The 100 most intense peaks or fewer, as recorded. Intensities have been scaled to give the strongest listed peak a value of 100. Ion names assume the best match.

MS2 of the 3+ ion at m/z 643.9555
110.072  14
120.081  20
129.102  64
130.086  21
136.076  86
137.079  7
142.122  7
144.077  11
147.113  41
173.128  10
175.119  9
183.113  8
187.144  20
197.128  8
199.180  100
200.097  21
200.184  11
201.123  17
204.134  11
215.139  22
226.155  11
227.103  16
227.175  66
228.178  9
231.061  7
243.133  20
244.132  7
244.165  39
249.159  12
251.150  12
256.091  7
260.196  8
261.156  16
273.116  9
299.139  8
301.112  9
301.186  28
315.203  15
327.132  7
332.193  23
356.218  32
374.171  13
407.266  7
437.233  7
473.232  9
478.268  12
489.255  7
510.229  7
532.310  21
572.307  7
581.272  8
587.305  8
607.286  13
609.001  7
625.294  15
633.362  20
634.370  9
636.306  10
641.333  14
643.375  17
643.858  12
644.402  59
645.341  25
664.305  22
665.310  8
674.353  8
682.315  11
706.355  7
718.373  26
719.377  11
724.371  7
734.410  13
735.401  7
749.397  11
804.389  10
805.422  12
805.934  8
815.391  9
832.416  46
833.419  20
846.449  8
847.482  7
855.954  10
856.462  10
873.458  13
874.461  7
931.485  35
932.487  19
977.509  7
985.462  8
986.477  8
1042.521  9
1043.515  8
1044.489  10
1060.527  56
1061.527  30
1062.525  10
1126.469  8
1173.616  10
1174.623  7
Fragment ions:
  147.113 y1 +K
  244.165 y2 +P
  315.203 y3 +A
  478.268 y4 +Y
  641.333 y5 +Y
  804.389 y6 +Y
  510.229 b4
  581.272 b5 +A
  682.315 b6 +T
  1126.469 b10
  129.102 y1-18
  130.086 y1-17
  226.155 y2-18
  664.305 b6-18
  110.072 immonium H
  136.076 immonium Y
  137.079 immonium Y iso1
  665.310 b6-18 iso1
Best hit: (+57.02)-LHSDATVDDDYYYAPK
Confidence: very low
Alternatives: LHSD(+57.02)ATVDDDYYYAPK, very low; LHSDATVD(+57.02)DDYYYAPK, very low; LH(+57.02)SDATVDDDYYYAPK, very low
Too few site-determining ions to place the modification firmly.

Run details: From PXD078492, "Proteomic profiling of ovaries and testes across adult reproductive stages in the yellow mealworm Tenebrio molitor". The sample was taken from Tenebrio molitor. The peptides result from digestion with trypsin. Fragmentation by HCD; spectra measured on Q Exactive HF.